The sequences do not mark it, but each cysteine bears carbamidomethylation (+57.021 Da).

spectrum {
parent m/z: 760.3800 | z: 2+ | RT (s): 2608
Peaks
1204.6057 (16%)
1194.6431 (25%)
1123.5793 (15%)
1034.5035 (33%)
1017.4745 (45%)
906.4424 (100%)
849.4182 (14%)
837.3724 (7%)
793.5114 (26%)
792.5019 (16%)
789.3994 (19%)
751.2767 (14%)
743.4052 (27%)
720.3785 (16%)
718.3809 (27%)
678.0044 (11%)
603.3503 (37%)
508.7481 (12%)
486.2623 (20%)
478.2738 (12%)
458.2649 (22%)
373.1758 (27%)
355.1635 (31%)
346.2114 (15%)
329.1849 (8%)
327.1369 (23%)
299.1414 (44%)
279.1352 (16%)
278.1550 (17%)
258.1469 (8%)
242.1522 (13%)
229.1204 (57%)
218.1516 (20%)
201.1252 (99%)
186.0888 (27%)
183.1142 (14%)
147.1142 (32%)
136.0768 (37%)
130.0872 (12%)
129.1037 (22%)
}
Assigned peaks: 147.11: y(1); 218.15: y(2); 346.21: y(3); 603.35: y(6); 718.38: y(7); 849.42: y(8); 906.44: y(9); 1034.50: y(10); 1204.61: y(12); 229.12: b(2); 373.18: b(4); 486.26: b(5); 129.10: y(1)-H2O; 130.09: y(1)-NH3; 329.18: y(3)-NH3; 1017.47: y(10)-NH3; 508.75: y(10)-H2O++; 355.16: b(4)-H2O; 201.13: a(2); 458.26: a(5); 186.09: internal QG; 242.15: internal LQ; 258.15: internal LSG
Peptide matches:
  DLSGLQGMN(deam)GSIQAK (confident, 99%)
Precursor error: +7.0 ppm
Explained intensity: 67%
Organism: Homo sapiens
Neutral mass: 1518.745 Da
Residues the ladder does not order: D1-L2, G10-I12

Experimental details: Sampled organism(s): Homo sapiens. Protease used: trypsin. Ions fragmented via HCD.